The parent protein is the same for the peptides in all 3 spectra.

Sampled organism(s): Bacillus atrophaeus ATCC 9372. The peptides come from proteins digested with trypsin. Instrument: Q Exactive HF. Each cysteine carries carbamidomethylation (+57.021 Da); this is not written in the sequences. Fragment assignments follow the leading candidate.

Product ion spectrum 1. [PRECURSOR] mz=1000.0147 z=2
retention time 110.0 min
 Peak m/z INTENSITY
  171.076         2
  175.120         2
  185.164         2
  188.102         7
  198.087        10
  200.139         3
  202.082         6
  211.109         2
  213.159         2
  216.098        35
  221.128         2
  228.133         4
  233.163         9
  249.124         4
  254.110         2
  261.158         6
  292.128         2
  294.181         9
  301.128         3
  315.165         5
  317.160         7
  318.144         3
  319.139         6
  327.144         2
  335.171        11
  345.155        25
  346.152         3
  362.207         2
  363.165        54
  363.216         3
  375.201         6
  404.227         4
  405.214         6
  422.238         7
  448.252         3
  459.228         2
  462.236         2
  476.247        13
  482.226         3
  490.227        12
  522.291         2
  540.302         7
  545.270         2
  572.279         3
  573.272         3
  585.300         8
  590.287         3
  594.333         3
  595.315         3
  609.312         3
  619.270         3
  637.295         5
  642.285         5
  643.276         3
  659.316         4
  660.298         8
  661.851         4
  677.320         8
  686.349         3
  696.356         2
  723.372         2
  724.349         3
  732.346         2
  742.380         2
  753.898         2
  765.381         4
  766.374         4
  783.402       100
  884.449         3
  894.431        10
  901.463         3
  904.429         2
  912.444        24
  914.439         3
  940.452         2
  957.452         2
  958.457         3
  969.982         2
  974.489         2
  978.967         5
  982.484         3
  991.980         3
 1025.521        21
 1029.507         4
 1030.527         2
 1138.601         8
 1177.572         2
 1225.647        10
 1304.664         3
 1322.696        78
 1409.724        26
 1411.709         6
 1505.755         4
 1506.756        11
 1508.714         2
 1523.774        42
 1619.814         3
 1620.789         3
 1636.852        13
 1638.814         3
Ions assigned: 783.402 (y6); 1322.696 (y11); 363.165 (b3); 1523.774 (y13); 216.098 (b2); 1409.724 (y12); 345.155 (b3-H2O); 912.444 (y7); 1025.521 (y8); 1636.852 (y14); 476.247 (b4); 490.227 (int. PTYQ); 335.171 (a3); 1506.756 (y13-NH3); 894.431 (y7-H2O); 1225.647 (y10); 198.087 (b2-H2O); 294.181 (y2); 233.163 (int. FI-CO); 585.300 (y4); 677.320 (b6); 1138.601 (y9); 660.298 (b6-NH3); 188.102 (a2); 540.302 (int. PSLLE); 422.238 (y3); 202.082 (int. NS); 375.201 (int. FIN); 405.214 (y3-NH3); 261.158 (int. FI); 637.295 (int. PTYQF); 315.165 (int. INS); 765.381 (y6-H2O); 661.851 (y11^2); 404.227 (y3-H2O); 766.374 (y6-NH3); 249.124 (int. TF); 228.133 (int. IN); 1505.755 (y13-H2O); 659.316 (b6-H2O); 573.272 (b5-NH3); 572.279 (b5-H2O); 200.139 (int. IN-CO); 590.287 (b5); 686.349 (y5); 1619.814 (y14-NH3); 448.252 (a4); 974.489 (b9); 362.207 (int. TFI); 957.452 (b9-NH3); 459.228 (b4-NH3); 292.128 (int. YQ); 696.356 (y12-H2O^2); 221.128 (int. TF-CO); 462.236 (int. FINS)
Best candidate: NTFINSPSLLEPTYQFK (confidence 0.99)

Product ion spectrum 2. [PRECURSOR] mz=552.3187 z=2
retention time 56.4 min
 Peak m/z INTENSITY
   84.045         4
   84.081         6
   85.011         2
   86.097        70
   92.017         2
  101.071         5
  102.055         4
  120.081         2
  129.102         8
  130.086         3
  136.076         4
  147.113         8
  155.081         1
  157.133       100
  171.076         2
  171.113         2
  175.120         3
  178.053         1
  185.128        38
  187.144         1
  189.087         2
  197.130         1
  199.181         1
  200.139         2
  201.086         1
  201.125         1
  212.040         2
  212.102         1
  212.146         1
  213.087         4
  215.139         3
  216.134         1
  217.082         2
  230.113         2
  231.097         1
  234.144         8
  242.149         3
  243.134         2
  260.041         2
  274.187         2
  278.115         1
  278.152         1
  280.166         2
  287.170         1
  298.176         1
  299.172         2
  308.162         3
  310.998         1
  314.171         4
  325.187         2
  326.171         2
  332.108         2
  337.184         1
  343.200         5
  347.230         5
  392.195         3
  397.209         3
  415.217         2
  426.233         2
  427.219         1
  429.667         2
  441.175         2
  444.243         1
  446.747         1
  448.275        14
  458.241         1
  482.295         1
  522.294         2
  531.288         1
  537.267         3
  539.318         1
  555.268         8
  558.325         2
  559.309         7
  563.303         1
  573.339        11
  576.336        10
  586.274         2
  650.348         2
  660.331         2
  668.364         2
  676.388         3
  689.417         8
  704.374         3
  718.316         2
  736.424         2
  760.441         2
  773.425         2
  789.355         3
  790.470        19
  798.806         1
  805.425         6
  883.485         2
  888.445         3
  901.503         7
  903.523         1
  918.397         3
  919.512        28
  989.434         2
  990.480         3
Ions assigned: 157.133 (a2); 86.097 (immonium L/I); 185.128 (b2); 919.512 (y8); 790.470 (y7); 448.275 (y4); 576.336 (y5); 129.102 (y1-H2O); 689.417 (y6); 234.144 (y2); 147.113 (y1); 559.309 (y5-NH3); 901.503 (y8-H2O); 84.081 (immonium K-NH3); 101.071 (immonium Q); 343.200 (int. TIQ); 347.230 (y3); 102.055 (immonium E); 213.087 (int. ET-H2O); 84.045 (immonium E-H2O); 314.171 (b3); 397.209 (b4-H2O); 215.139 (int. TI); 242.149 (int. IQ); 130.086 (y1-NH3); 558.325 (y5-H2O); 243.134 (int. IE); 415.217 (b4); 325.187 (int. TIQ-H2O); 230.113 (int. QT); 187.144 (int. TI-CO); 212.102 (int. QT-H2O); 231.097 (int. ET); 444.243 (int. TIQT); 201.125 (int. IS); 197.130 (int. TI-H2O); 216.134 (y2-H2O)
Best candidate: AIETIQTISK (confidence 0.99)

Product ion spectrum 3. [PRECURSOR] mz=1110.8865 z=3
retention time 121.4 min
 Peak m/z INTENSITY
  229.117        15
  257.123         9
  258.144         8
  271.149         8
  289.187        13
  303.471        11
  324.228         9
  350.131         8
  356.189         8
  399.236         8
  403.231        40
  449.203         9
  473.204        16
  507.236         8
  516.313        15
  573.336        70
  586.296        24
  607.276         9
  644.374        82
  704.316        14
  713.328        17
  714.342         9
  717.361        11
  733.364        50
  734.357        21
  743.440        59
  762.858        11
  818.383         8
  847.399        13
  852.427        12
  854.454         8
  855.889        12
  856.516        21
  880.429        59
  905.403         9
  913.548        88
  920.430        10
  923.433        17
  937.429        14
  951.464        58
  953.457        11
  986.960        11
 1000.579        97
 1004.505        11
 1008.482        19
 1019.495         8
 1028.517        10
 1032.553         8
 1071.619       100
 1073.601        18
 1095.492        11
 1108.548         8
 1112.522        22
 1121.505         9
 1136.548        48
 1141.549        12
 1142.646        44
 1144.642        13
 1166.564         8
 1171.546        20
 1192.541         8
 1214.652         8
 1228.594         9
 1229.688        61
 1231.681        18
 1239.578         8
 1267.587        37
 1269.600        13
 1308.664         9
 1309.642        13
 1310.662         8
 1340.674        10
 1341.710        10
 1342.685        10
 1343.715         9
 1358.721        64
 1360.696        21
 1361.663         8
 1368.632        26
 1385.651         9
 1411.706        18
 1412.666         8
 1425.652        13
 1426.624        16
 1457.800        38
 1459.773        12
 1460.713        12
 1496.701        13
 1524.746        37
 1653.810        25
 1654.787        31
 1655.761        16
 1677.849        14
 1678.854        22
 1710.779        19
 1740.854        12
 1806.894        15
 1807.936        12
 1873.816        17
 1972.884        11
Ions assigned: 1071.619 (y12); 1000.579 (y11); 913.548 (y10); 644.374 (y7); 573.336 (y6); 1358.721 (y15); 1229.688 (y14); 880.429 (b7); 743.440 (y8); 951.464 (b8); 733.364 (b6); 1136.548 (b10); 1142.646 (y13); 403.231 (y4); 1457.800 (y16); 1524.746 (b14); 1267.587 (b11); 1368.632 (b12); 586.296 (b5); 1678.854 (y18 isotope); 856.516 (y9); 1008.482 (b9); 1710.779 (b16); 713.328 (b13^2); 473.204 (b4); 1806.894 (y19); 516.313 (y5); 229.117 (int. DL); 1677.849 (y18); 937.429 (b17^2); 704.316 (b13-H2O^2); 289.187 (y3); 1425.652 (b13); 847.399 (b16-NH3^2); 855.889 (b16^2); 1972.884 (b18); 986.960 (b18^2); 762.858 (b14^2); 1341.710 (y15-NH3); 1121.505 (b21-H2O^2); 449.203 (int. VEGY); 257.123 (int. AGQ); 1032.553 (y22^2); 356.189 (int. AGIN); 258.144 (int. TGV); 818.383 (b15-H2O^2); 271.149 (b2); 1108.548 (a10); 350.131 (int. EGY)
Best candidate: NRSDLFFAGQMTGVEGYVESAASGLVAGINAAK (confidence 0.99)

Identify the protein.
Methylenetetrahydrofolate--tRNA-(uracil-5-)-methyltransferase TrmFO (trmFO, A0ABN3Z854).

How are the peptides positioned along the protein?
NTFINSPSLLEPTYQFK (313-329), NRSDLFFAGQMTGVEGYVESAASGLVAGINAAK (330-362), AIETIQTISK (424-433).

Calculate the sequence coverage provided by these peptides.
60/435 residues (14%).